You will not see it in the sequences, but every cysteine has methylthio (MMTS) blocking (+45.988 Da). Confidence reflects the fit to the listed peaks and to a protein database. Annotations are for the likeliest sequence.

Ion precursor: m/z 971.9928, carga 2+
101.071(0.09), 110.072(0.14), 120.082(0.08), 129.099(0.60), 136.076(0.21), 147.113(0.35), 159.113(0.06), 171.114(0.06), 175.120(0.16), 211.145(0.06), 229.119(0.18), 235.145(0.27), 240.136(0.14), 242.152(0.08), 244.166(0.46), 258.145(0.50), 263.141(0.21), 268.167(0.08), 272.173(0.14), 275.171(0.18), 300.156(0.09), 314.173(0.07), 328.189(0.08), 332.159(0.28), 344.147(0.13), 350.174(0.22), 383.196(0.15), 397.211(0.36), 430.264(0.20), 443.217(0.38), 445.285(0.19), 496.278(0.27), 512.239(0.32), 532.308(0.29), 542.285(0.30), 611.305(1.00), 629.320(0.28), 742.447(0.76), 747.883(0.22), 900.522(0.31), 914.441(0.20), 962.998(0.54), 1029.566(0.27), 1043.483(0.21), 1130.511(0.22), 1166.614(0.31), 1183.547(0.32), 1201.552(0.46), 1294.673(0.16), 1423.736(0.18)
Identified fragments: Imm-Q (101.07), Imm-H (110.07), Imm-Y (136.08), y1+ (147.11), int VA (171.11), int PL (211.15), a2+ (235.15), int IQ (242.15), y2-NH3+ (258.15), b2+ (263.14), y2+ (275.17), int VAE (300.16), b3-H2O+ (332.16), b3+ (350.17), y4+ (445.29), y5+ (532.31), y7+ (742.45), y14++ (747.88), y9+ (900.52), b8+ (914.44), precursor-H2O++ (963.00), y10+ (1029.57), b9+ (1043.48), b10+ (1130.51), y11+ (1166.61), b11-H2O+ (1183.55), b11+ (1201.55), y12+ (1294.67), y13+ (1423.74)
Peptide call: VYSVAEQHESAPLSGIQK (prob. 0.99)
Monoisotopic mass: 1941.9796 Da
Intensity explained: 58%
Cleavages seen: 14 of 17
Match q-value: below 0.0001
Protein's organism: Gallus gallus
Precursor neutral mass: 1941.971 Da

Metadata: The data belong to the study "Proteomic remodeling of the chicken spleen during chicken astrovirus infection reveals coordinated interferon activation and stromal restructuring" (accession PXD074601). The sample derives from Gallus gallus. The study asks how chicken astrovirus infection, linked to white chick syndrome, changes the spleen proteome. Twenty-one-day-old specific-pathogen-free White Leghorn chickens were orally infected with the virus or given PBS, and spleens taken 4 days later were compared by label-free quantitative proteomics and integrated with earlier RNA-seq data. Recorded for this sample: strain: specific-pathogen-free White Leghorn; material: spleen; time: 4 days post-infection. Enzymatic digestion was performed using trypsin. Acquisition instrument: Q Exactive.